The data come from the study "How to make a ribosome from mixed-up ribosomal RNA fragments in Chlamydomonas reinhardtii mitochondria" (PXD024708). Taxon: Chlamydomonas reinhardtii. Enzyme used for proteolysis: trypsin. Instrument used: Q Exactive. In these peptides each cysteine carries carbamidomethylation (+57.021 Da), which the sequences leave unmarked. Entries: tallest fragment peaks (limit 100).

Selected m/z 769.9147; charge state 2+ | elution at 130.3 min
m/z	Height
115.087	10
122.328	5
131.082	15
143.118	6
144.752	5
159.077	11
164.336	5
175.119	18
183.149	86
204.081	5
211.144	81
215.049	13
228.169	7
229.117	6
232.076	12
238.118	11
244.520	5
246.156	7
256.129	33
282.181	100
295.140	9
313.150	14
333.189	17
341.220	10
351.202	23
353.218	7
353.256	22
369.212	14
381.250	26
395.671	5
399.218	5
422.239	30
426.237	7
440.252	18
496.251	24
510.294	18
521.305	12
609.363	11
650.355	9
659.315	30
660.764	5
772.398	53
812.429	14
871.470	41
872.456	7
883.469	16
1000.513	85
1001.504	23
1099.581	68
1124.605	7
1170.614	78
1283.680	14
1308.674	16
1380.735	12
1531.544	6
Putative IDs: {"SAPLAVEVLYYSAR": 0.99}
PTMs: none
Formula: C71H111N17O21
Calculated mass: 1537.8140 Da
Precursor error: +0.5 ppm
Cleavages seen: 12 of 13
Protein match: Uncharacterized protein (CHLRE_09g392579v5, A8J070)
Measured neutral mass: 1537.815 Da
Matched peaks: 175.119: y1 | 246.156: y2 | 333.189: y3 | 496.251: y4 | 659.315: y5 | 772.398: y6 | 871.470: y7 | 1000.513: y8 | 1099.581: y9 | 1170.614: y10 | 1380.735: y12 | 159.077: b2 | 256.129: b3 | 369.212: b4 | 440.252: b5 | 238.118: b3-18 | 351.202: b4-18 | 422.239: b5-18 | 521.305: b6-18 | 650.355: b7-18 | 131.082: a2 | 341.220: a4 | 183.149: int PL-28 | 211.144: int PL | 229.117: int VE | 282.181: int APL | 353.218: int APLA | 381.250: int PLAV | 510.294: int PLAVE | 609.363: int PLAVEV